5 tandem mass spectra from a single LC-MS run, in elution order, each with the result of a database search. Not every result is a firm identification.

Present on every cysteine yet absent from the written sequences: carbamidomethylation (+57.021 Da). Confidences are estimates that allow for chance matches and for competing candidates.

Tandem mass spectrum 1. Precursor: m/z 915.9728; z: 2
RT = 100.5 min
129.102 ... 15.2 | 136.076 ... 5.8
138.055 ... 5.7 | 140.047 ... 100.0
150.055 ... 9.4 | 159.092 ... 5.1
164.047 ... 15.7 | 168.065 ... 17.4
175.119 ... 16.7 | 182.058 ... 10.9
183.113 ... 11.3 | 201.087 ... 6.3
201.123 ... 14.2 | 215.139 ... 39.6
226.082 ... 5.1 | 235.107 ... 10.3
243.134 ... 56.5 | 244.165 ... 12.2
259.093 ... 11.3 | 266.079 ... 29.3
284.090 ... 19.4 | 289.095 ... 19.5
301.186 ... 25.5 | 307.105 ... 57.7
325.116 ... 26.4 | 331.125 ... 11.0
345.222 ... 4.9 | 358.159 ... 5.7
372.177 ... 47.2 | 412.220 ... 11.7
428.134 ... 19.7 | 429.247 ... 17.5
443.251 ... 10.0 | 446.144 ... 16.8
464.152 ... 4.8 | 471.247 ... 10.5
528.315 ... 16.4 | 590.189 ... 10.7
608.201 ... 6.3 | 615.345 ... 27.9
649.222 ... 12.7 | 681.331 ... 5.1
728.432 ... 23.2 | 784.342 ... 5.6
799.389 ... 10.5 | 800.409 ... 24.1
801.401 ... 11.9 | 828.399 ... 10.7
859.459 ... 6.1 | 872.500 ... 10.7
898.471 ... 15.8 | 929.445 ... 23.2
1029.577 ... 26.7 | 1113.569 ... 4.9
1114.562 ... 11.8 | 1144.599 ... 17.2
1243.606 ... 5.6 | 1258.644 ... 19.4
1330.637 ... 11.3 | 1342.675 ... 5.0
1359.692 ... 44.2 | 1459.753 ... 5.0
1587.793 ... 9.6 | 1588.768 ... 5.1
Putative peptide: LEEVTNDLGMLSVQGPK with an M+1 precursor (very strong, 99%)
Residues whose order the peaks leave open: L1-E2, L8-G9, P16-K17
Assigned peaks:
129.102 ... 15.2 = y1-H2O | 136.076 ... 5.8 = ?
138.055 ... 5.7 = ? | 140.047 ... 100.0 = ?
150.055 ... 9.4 = ? | 159.092 ... 5.1 = ?
164.047 ... 15.7 = ? | 168.065 ... 17.4 = ?
175.119 ... 16.7 = ? | 182.058 ... 10.9 = ?
183.113 ... 11.3 = int(VT-H2O) | 201.087 ... 6.3 = ?
201.123 ... 14.2 = int(VT) | 215.139 ... 39.6 = a2
226.082 ... 5.1 = ? | 235.107 ... 10.3 = ?
243.134 ... 56.5 = b2 | 244.165 ... 12.2 = y2
259.093 ... 11.3 = int(EE) | 266.079 ... 29.3 = ?
284.090 ... 19.4 = ? | 289.095 ... 19.5 = ?
301.186 ... 25.5 = y3 | 307.105 ... 57.7 = ?
325.116 ... 26.4 = ? | 331.125 ... 11.0 = int(TND)
345.222 ... 4.9 = ? | 358.159 ... 5.7 = int(EEV)
372.177 ... 47.2 = b3 | 412.220 ... 11.7 = y4-NH3
428.134 ... 19.7 = ? | 429.247 ... 17.5 = y4
443.251 ... 10.0 = a4 | 446.144 ... 16.8 = ?
464.152 ... 4.8 = ? | 471.247 ... 10.5 = b4
528.315 ... 16.4 = y5 | 590.189 ... 10.7 = ?
608.201 ... 6.3 = ? | 615.345 ... 27.9 = y6
649.222 ... 12.7 = ? | 681.331 ... 5.1 = ?
728.432 ... 23.2 = y7 | 784.342 ... 5.6 = b7-NH3
799.389 ... 10.5 = ? | 800.409 ... 24.1 = ?
801.401 ... 11.9 = ? | 828.399 ... 10.7 = ?
859.459 ... 6.1 = y8 | 872.500 ... 10.7 = ?
898.471 ... 15.8 = y9-H2O | 929.445 ... 23.2 = ?
1029.577 ... 26.7 = y10 | 1113.569 ... 4.9 = ?
1114.562 ... 11.8 = ? | 1144.599 ... 17.2 = y11
1243.606 ... 5.6 = ? | 1258.644 ... 19.4 = y12
1330.637 ... 11.3 = ? | 1342.675 ... 5.0 = y13-NH3
1359.692 ... 44.2 = y13 | 1459.753 ... 5.0 = ?
1587.793 ... 9.6 = y15 | 1588.768 ... 5.1 = ?

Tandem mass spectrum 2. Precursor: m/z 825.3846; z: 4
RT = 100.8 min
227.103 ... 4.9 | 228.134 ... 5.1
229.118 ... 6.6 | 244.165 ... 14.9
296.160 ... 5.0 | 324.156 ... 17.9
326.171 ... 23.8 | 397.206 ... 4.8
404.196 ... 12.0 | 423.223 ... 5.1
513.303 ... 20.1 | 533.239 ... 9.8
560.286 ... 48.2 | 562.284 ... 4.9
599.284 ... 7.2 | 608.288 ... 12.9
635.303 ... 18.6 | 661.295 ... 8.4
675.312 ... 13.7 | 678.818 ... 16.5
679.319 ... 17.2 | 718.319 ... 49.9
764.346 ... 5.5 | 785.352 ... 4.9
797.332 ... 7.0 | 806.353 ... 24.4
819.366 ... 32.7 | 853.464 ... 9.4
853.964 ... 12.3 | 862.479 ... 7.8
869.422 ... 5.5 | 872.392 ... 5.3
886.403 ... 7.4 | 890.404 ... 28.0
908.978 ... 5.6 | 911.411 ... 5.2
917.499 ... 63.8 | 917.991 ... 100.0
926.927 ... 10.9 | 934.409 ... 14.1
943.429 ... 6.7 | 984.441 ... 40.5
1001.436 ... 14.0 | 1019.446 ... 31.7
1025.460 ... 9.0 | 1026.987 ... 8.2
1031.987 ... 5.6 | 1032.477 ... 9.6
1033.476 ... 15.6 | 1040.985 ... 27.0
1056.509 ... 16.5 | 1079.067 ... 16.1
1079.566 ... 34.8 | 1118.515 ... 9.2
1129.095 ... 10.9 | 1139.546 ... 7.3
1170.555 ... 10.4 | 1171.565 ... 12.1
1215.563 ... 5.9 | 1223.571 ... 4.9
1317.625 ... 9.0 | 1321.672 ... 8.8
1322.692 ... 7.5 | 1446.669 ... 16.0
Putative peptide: DLFASHNTGINFEKYDDIPVEATGQECPK with an M+3 precursor (very strong, 99%)
Residues whose order the peaks leave open: D1-L2, F3-N7, K14-Y15, P28-K29
Assigned peaks:
227.103 ... 4.9 = ? | 228.134 ... 5.1 = int(IN)
229.118 ... 6.6 = b2 | 244.165 ... 14.9 = y2
296.160 ... 5.0 = ? | 324.156 ... 17.9 = ?
326.171 ... 23.8 = int(DIP) | 397.206 ... 4.8 = int(PVEA)
404.196 ... 12.0 = y3 | 423.223 ... 5.1 = ?
513.303 ... 20.1 = ? | 533.239 ... 9.8 = y4
560.286 ... 48.2 = ? | 562.284 ... 4.9 = ?
599.284 ... 7.2 = y11-H2O²⁺ | 608.288 ... 12.9 = y11²⁺
635.303 ... 18.6 = ? | 661.295 ... 8.4 = y5
675.312 ... 13.7 = ? | 678.818 ... 16.5 = ?
679.319 ... 17.2 = ? | 718.319 ... 49.9 = y6
764.346 ... 5.5 = ? | 785.352 ... 4.9 = b7
797.332 ... 7.0 = ? | 806.353 ... 24.4 = ?
819.366 ... 32.7 = y7 | 853.464 ... 9.4 = ?
853.964 ... 12.3 = ? | 862.479 ... 7.8 = ?
869.422 ... 5.5 = b15²⁺ | 872.392 ... 5.3 = y8-H2O
886.403 ... 7.4 = b8 | 890.404 ... 28.0 = y8
908.978 ... 5.6 = ? | 911.411 ... 5.2 = ?
917.499 ... 63.8 = ? | 917.991 ... 100.0 = ?
926.927 ... 10.9 = b16²⁺ | 934.409 ... 14.1 = ?
943.429 ... 6.7 = b9 | 984.441 ... 40.5 = b17²⁺
1001.436 ... 14.0 = y9-H2O | 1019.446 ... 31.7 = y9
1025.460 ... 9.0 = ? | 1026.987 ... 8.2 = ?
1031.987 ... 5.6 = b18-H2O²⁺ | 1032.477 ... 9.6 = b18-NH3²⁺
1033.476 ... 15.6 = ? | 1040.985 ... 27.0 = b18²⁺
1056.509 ... 16.5 = b10 | 1079.067 ... 16.1 = ?
1079.566 ... 34.8 = ? | 1118.515 ... 9.2 = y10
1129.095 ... 10.9 = ? | 1139.546 ... 7.3 = ?
1170.555 ... 10.4 = b11 | 1171.565 ... 12.1 = b11 iso1
1215.563 ... 5.9 = y11 | 1223.571 ... 4.9 = ?
1317.625 ... 9.0 = b12 | 1321.672 ... 8.8 = ?
1322.692 ... 7.5 = ? | 1446.669 ... 16.0 = b13

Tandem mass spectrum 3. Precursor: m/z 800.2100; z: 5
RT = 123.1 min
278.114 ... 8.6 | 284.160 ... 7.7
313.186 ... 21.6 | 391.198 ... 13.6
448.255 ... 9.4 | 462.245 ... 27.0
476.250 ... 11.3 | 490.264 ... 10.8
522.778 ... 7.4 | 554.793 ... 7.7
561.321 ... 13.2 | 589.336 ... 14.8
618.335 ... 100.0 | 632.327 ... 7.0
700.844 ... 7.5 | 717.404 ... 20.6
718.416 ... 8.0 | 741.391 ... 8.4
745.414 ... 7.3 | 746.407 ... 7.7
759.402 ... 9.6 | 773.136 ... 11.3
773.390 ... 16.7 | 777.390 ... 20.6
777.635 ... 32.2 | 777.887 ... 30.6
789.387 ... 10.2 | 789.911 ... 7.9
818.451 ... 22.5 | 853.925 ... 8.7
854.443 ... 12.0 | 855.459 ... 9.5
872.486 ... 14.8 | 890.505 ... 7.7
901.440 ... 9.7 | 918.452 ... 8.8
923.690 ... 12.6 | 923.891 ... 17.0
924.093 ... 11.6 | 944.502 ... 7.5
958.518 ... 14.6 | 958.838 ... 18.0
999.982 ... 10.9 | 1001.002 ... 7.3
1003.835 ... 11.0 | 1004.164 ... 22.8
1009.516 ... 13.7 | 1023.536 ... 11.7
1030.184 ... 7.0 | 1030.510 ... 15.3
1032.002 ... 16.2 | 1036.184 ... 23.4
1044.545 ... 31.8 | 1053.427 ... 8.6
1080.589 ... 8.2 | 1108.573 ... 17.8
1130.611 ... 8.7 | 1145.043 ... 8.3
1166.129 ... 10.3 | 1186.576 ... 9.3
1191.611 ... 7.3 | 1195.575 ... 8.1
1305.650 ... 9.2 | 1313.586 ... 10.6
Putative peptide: VVNYLSTLPPEDRPFGIVYEESGKNFPETVGVWTR with an M+1 precursor (strong, 90%)
Residues whose order the peaks leave open: V1-N3, S6-L8, P10-V18, E21-K24, P27-E28, W33-R35
Assigned peaks:
278.114 ... 8.6 = int(NY) | 284.160 ... 7.7 = ?
313.186 ... 21.6 = b3 | 391.198 ... 13.6 = int(NYL)
448.255 ... 9.4 = a4 | 462.245 ... 27.0 = y3
476.250 ... 11.3 = b4 | 490.264 ... 10.8 = int(VNYL)
522.778 ... 7.4 = y9²⁺ | 554.793 ... 7.7 = ?
561.321 ... 13.2 = y4 | 589.336 ... 14.8 = b5
618.335 ... 100.0 = y5 | 632.327 ... 7.0 = ?
700.844 ... 7.5 = ? | 717.404 ... 20.6 = y6
718.416 ... 8.0 = ? | 741.391 ... 8.4 = ?
745.414 ... 7.3 = ? | 746.407 ... 7.7 = ?
759.402 ... 9.6 = b7-H2O | 773.136 ... 11.3 = ?
773.390 ... 16.7 = ? | 777.390 ... 20.6 = ?
777.635 ... 32.2 = ? | 777.887 ... 30.6 = ?
789.387 ... 10.2 = ? | 789.911 ... 7.9 = ?
818.451 ... 22.5 = y7 | 853.925 ... 8.7 = y15²⁺
854.443 ... 12.0 = ? | 855.459 ... 9.5 = ?
872.486 ... 14.8 = b8-H2O | 890.505 ... 7.7 = b8
901.440 ... 9.7 = ? | 918.452 ... 8.8 = y16²⁺
923.690 ... 12.6 = ? | 923.891 ... 17.0 = ?
924.093 ... 11.6 = ? | 944.502 ... 7.5 = ?
958.518 ... 14.6 = ? | 958.838 ... 18.0 = ?
999.982 ... 10.9 = y17²⁺ | 1001.002 ... 7.3 = ?
1003.835 ... 11.0 = y26³⁺ | 1004.164 ... 22.8 = y26³⁺ iso1
1009.516 ... 13.7 = ? | 1023.536 ... 11.7 = ?
1030.184 ... 7.0 = ? | 1030.510 ... 15.3 = ?
1032.002 ... 16.2 = ? | 1036.184 ... 23.4 = y27³⁺
1044.545 ... 31.8 = y9 | 1053.427 ... 8.6 = ?
1080.589 ... 8.2 = ? | 1108.573 ... 17.8 = ?
1130.611 ... 8.7 = ? | 1145.043 ... 8.3 = ?
1166.129 ... 10.3 = ? | 1186.576 ... 9.3 = ?
1191.611 ... 7.3 = y10 | 1195.575 ... 8.1 = ?
1305.650 ... 9.2 = y11 | 1313.586 ... 10.6 = ?

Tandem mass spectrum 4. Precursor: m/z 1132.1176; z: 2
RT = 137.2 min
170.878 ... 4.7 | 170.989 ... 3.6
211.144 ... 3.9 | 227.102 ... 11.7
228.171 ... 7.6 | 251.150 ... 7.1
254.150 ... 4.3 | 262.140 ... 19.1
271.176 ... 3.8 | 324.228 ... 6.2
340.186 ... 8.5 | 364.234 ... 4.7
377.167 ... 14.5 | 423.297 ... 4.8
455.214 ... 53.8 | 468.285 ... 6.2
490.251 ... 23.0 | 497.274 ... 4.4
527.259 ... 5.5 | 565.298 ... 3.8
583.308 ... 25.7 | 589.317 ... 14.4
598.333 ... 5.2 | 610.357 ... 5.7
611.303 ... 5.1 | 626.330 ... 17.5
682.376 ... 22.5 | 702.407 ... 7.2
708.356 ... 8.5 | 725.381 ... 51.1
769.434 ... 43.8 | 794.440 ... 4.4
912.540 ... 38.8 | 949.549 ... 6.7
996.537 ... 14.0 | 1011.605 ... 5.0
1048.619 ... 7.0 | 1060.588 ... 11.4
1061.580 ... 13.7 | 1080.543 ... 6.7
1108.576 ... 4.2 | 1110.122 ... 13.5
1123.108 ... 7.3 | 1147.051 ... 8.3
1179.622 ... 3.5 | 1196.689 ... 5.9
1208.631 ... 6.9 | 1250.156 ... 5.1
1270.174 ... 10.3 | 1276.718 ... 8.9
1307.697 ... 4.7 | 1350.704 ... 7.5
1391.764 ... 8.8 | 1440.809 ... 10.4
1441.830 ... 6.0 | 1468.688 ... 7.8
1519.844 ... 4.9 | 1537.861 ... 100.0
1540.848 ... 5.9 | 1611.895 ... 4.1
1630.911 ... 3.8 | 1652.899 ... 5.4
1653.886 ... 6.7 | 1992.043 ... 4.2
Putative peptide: not identified

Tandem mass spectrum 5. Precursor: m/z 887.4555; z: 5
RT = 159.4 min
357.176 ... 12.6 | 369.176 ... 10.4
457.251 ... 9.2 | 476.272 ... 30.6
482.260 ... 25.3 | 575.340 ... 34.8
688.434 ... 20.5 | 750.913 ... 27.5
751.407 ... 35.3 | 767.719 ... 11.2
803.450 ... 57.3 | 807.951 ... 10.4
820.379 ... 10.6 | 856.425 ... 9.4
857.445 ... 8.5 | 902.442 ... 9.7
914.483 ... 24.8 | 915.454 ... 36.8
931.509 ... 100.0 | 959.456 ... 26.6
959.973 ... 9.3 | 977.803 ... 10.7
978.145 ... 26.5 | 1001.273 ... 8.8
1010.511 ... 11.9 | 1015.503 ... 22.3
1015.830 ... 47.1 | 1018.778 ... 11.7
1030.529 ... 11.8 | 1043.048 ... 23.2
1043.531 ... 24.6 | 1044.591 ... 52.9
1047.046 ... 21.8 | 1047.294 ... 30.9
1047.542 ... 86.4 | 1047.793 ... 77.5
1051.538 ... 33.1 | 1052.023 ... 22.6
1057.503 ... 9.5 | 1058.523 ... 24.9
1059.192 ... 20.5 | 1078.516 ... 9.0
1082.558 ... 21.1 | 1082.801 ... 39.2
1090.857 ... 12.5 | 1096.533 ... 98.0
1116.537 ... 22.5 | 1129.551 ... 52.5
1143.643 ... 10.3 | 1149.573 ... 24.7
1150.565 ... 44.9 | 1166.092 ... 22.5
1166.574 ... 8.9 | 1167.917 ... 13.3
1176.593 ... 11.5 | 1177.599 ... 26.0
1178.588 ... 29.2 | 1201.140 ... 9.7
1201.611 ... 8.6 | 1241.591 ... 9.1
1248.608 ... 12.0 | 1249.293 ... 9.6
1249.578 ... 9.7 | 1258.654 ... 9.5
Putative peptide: NMNANLRMQFLGYHLNIAEVGARMEGLQDVIQDIVSEIK with an M+3 precursor (weak, 50%); NMNANLRMQFLGYHLN(deam)IAEVGARMEGLQDVIQDIVSEIK with an M+2 precursor (very weak, 20%); N(deam)MNANLRMQFLGYHLNIAEVGARMEGLQDVIQDIVSEIK with an M+2 precursor (very weak, 10%); NMNANLRMQFLGYHLNIAEVGARMEGLQ(deam)DVIQDIVSEIK with an M+2 precursor (very weak, 5%)
Assigned peaks, assuming the first:
357.176 ... 12.6 = int(LQD) | 369.176 ... 10.4 = ?
457.251 ... 9.2 = y8-H2O²⁺ | 476.272 ... 30.6 = y4
482.260 ... 25.3 = ? | 575.340 ... 34.8 = y5
688.434 ... 20.5 = y6 | 750.913 ... 27.5 = ?
751.407 ... 35.3 = ? | 767.719 ... 11.2 = ?
803.450 ... 57.3 = y7 | 807.951 ... 10.4 = ?
820.379 ... 10.6 = ? | 856.425 ... 9.4 = ?
857.445 ... 8.5 = ? | 902.442 ... 9.7 = b15²⁺
914.483 ... 24.8 = y8-NH3 | 915.454 ... 36.8 = ?
931.509 ... 100.0 = y8 | 959.456 ... 26.6 = b16²⁺
959.973 ... 9.3 = ? | 977.803 ... 10.7 = b26³⁺
978.145 ... 26.5 = b26³⁺ iso1 | 1001.273 ... 8.8 = ?
1010.511 ... 11.9 = ? | 1015.503 ... 22.3 = b27³⁺
1015.830 ... 47.1 = b27³⁺ iso1 | 1018.778 ... 11.7 = ?
1030.529 ... 11.8 = ? | 1043.048 ... 23.2 = ?
1043.531 ... 24.6 = ? | 1044.591 ... 52.9 = y9
1047.046 ... 21.8 = ? | 1047.294 ... 30.9 = ?
1047.542 ... 86.4 = ? | 1047.793 ... 77.5 = ?
1051.538 ... 33.1 = b18²⁺ | 1052.023 ... 22.6 = ?
1057.503 ... 9.5 = ? | 1058.523 ... 24.9 = ?
1059.192 ... 20.5 = ? | 1078.516 ... 9.0 = ?
1082.558 ... 21.1 = ? | 1082.801 ... 39.2 = ?
1090.857 ... 12.5 = ? | 1096.533 ... 98.0 = b29³⁺
1116.537 ... 22.5 = ? | 1129.551 ... 52.5 = b30³⁺
1143.643 ... 10.3 = y10 | 1149.573 ... 24.7 = ?
1150.565 ... 44.9 = ? | 1166.092 ... 22.5 = ?
1166.574 ... 8.9 = ? | 1167.917 ... 13.3 = ?
1176.593 ... 11.5 = ? | 1177.599 ... 26.0 = ?
1178.588 ... 29.2 = ? | 1201.140 ... 9.7 = ?
1201.611 ... 8.6 = ? | 1241.591 ... 9.1 = ?
1248.608 ... 12.0 = ? | 1249.293 ... 9.6 = ?
1249.578 ... 9.7 = ? | 1258.654 ... 9.5 = ?

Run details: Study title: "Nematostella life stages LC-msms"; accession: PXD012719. Taxon: Nematostella vectensis. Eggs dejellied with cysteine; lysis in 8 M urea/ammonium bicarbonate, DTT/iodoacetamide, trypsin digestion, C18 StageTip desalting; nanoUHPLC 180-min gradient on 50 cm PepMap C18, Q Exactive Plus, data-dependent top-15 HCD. Protease used: trypsin. These are HCD spectra.